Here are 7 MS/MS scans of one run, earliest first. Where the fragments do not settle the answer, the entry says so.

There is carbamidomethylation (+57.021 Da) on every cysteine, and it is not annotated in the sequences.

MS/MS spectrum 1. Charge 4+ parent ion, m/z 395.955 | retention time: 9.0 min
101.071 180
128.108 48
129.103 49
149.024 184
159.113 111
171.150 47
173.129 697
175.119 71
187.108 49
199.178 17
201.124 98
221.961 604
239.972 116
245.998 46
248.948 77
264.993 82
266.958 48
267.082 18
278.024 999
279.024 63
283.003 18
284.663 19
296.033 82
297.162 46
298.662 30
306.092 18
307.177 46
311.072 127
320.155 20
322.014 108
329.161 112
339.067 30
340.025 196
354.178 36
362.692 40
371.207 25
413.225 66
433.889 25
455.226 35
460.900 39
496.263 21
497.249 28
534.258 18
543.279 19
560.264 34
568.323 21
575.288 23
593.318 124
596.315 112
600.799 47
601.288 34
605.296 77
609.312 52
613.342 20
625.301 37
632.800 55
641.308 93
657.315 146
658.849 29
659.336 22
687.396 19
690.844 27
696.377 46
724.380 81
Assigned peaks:
y1+ +R: 175.119
y3+ +TH: 413.225
y4+ +M[Oxidation]: 560.264
y5+ +P: 657.315
y5++: 329.161
y10++: 641.308
y11++ +V: 690.844
y11+++: 460.900
b2+ +TV: 201.124
y4-CH4SO+: 496.263
y5-CH4SO+: 593.318
y5-CH4SO++: 297.162
y5-H2O++: 320.155
y9-NH3++: 575.288
y10-CH4SO++: 609.312
y10-NH3++: 632.800
y11-CH4SO++: 658.849
a2+: 173.129
int PQQ: 354.178
int VDR: 371.207
int DRPQ: 497.249
Q immonium: 101.071
Likeliest peptide: TVVDRPQQPM[Oxidation]THR 0.99
Modifications: oxidation on M10; Formula: C65H109N23O21S; Theoretical neutral mass: 1579.7889 Da; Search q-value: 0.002; Residues whose order the peaks leave open: T1-V2, D4-Q8, T11-H12

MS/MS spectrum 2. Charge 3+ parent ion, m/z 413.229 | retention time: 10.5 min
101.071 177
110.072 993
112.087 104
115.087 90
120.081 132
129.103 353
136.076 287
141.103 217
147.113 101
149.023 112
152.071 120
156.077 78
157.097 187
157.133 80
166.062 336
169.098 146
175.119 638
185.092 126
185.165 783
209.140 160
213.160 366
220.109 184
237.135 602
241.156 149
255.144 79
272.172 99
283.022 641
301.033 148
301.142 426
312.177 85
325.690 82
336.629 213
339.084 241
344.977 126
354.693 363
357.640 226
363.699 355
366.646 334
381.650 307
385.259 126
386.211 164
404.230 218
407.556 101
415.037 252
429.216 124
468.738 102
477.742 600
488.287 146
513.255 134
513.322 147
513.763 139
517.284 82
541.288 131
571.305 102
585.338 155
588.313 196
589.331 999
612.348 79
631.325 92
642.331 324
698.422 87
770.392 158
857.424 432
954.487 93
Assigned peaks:
y1+ +R: 175.119
y2+ +P: 272.172
y3+ +L: 385.259
y4+ +Q: 513.322
y5++ +H: 325.690
y10++: 541.288
b6+: 588.313
y2-NH3+: 255.144
prec-NH3+++: 407.556
Q immonium: 101.071
H immonium: 110.072
R-NH3 immonium: 112.087
Likeliest peptide: RSSLGSHQLPR 0.80

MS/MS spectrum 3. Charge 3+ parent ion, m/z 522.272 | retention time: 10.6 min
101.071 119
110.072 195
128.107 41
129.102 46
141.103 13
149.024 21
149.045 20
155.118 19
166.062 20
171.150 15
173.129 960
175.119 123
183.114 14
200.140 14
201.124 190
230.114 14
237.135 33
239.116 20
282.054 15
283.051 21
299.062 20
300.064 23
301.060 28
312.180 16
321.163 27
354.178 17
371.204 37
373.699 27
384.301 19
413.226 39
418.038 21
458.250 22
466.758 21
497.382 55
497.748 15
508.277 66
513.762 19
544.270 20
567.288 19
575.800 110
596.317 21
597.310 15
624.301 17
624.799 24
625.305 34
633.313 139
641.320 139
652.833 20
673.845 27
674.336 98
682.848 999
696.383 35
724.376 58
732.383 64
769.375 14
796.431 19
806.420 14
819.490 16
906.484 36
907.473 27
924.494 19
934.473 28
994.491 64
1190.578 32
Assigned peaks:
y1+ +R: 175.119
y2+ +H: 312.180
y3+ +T: 413.226
y4+ +M: 544.270
y5+ +P: 641.320
y5++: 321.163
y6+ +Q: 769.375
y8+ +PQ: 994.491
y8++: 497.748
y9++ +R: 575.800
y10++ +D: 633.313
y11++ +V: 682.848
y12++ +V: 732.383
b2+ +TV: 201.124
b7+: 796.431
b8+ +Q: 924.494
y9-NH3++: 567.288
y10-NH3++: 624.799
y11-H2O++: 673.845
y11-NH3++: 674.336
b2-H2O+: 183.114
b8-H2O+: 906.484
b8-NH3+: 907.473
a2+: 173.129
int TH: 239.116
int PQQ: 354.178
int VDR: 371.204
Q immonium: 101.071
H immonium: 110.072
y10-NH3++ isotope: 625.305
Likeliest peptide: TVVDRPQQPMTHR 0.99
Modifications: none; Formula: C65H109N23O20S; Theoretical neutral mass: 1563.7940 Da; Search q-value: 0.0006; Residues whose order the peaks leave open: P6-Q7

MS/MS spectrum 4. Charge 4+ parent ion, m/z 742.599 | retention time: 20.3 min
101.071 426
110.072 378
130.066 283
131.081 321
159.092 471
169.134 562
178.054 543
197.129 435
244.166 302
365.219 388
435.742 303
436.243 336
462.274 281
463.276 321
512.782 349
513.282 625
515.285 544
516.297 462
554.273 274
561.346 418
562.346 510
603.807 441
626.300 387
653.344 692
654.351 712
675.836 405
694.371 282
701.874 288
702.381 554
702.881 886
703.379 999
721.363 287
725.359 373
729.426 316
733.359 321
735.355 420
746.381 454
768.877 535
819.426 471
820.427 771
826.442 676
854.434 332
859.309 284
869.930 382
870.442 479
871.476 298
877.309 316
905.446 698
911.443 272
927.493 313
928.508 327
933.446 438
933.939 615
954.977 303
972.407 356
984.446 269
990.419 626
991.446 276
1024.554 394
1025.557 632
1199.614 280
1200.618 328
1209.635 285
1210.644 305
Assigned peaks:
y7+: 826.442
y11++: 654.351
y16++: 869.930
y17++ +A: 905.446
y18++ +V: 954.977
y12-H2O++: 702.881
a2+: 131.081
Q immonium: 101.071
H immonium: 110.072
W immonium: 159.092
y12-H2O++ isotope: 703.379
Likeliest peptide: SAATHSPM[Oxidation]MQVASGN[Deamidated]GDRDPLPPGWEIK picked at isotope +1 0.30

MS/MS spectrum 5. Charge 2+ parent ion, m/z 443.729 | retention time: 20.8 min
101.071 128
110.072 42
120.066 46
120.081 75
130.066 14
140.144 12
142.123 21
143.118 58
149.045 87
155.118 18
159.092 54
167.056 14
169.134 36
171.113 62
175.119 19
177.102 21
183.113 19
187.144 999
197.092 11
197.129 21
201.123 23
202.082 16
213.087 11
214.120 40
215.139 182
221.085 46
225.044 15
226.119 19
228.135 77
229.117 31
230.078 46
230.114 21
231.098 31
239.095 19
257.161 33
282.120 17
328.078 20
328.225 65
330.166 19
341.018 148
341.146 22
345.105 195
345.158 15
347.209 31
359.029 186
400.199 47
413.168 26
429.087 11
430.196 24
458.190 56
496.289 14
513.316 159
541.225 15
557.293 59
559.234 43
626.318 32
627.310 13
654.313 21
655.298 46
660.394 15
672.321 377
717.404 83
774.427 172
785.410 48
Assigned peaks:
y2+ +VP: 215.139
y3+ +L: 328.225
b2+ +NV: 214.120
b5+ +TED: 559.234
b6+ +L: 672.321
y2-H2O+: 197.129
b2-NH3+: 197.092
b5-H2O+: 541.225
b6-H2O+: 654.313
b6-NH3+: 655.298
Likeliest peptide: NVTEDLVP 0.30

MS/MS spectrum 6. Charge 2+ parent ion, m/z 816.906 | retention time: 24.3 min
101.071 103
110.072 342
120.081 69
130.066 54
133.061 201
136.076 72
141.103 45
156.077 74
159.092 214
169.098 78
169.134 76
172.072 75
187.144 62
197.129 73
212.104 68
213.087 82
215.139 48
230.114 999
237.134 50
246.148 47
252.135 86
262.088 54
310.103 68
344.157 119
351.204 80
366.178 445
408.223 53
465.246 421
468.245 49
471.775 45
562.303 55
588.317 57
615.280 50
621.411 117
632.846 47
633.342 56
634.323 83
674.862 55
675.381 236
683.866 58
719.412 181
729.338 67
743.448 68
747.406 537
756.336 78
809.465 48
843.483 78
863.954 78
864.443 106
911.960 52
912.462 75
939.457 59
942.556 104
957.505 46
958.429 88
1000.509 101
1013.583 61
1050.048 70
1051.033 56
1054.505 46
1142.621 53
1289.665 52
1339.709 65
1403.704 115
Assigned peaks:
y1+ +N: 133.061
y2+ +P: 230.114
y3+ +N: 344.157
y9+: 958.429
b3+ +DLH: 366.178
b4+ +V: 465.246
b5+ +P: 562.303
b6+ +I: 675.381
b8+ +PA: 843.483
b9++ +V: 471.775
b10+ +A: 1013.583
b11+ +E: 1142.621
b12+ +M[Oxidation]: 1289.665
b13+ +N: 1403.704
y2-H2O+: 212.104
y2-NH3+: 213.087
b13-CH4SO+: 1339.709
int PA-CO: 141.103
int PA: 169.098
int VP-CO: 169.134
int VP: 197.129
int HV: 237.134
int M[Oxidation]N: 262.088
int PAVAE: 468.245
int PAVAEM[Oxidation]: 615.280
H immonium: 110.072
Likeliest peptide: DLHVPIPAVAEM[Oxidation]NPN 0.99
Modifications: oxidation on M12; Formula: C71H113N19O23S; Theoretical neutral mass: 1631.7977 Da; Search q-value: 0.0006; Residues whose order the peaks leave open: D1-H3, P7-A8

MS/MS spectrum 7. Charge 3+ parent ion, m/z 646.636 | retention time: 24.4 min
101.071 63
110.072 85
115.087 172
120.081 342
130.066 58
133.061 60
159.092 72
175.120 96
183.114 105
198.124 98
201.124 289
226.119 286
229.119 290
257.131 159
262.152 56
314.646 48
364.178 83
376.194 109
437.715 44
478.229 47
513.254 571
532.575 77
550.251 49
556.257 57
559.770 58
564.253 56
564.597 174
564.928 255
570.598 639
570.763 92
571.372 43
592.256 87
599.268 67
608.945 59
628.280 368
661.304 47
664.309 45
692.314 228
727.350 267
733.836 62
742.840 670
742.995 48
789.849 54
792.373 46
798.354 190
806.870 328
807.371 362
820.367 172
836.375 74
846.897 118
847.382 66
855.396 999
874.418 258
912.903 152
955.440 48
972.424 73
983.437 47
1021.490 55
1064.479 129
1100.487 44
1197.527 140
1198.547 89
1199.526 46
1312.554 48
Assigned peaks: -
Likeliest peptide: not identified

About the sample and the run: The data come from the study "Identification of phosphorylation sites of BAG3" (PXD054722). The sample was obtained from Homo sapiens. Enzyme: trypsin. Fragmentation was carried out by HCD, with Q Exactive as the instrument.